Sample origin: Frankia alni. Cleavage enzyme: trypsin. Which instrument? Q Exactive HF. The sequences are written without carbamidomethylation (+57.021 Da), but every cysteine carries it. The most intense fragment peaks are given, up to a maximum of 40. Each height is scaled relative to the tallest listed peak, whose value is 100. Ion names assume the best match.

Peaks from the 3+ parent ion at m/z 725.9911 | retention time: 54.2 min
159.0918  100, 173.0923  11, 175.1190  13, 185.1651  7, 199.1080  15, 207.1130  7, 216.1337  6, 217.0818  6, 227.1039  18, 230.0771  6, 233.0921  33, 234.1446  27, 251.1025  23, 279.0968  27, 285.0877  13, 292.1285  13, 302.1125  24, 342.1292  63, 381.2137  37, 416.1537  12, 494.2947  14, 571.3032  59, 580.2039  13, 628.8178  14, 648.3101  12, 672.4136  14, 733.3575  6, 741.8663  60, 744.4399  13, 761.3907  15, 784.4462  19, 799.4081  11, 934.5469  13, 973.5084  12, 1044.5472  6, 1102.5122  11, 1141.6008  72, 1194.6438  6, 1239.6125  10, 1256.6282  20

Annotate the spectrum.
* 234.1446 = y2
* 381.2137 = y3
* 494.2947 = y4
* 744.4399 = y6
* 973.5084 = y8
* 1044.5472 = y9
* 1141.6008 = y10
* 571.3032 = y10²⁺
* 1256.6282 = y11
* 628.8178 = y11²⁺
* 741.8663 = y13²⁺
* 279.0968 = b2
* 580.2039 = b4
* 216.1337 = y2-H2O
* 733.3575 = y13-NH3²⁺
* 251.1025 = a2
* 199.1080 = int. PE-CO
* 227.1039 = int. PE
* 230.0771 = int. DN
* 302.1125 = int. DW
* 342.1292 = int. PED
* 416.1537 = int. WDN
* 648.3101 = int. PANDHL
* 159.0918 = imm(W)

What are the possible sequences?
YDWDNPEDPANDHLIFSK
Probability: 99%

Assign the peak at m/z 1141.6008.
Peak m/z 1141.6008 -> y10: the last 10 residues (PANDHLIFSK), charge 1+.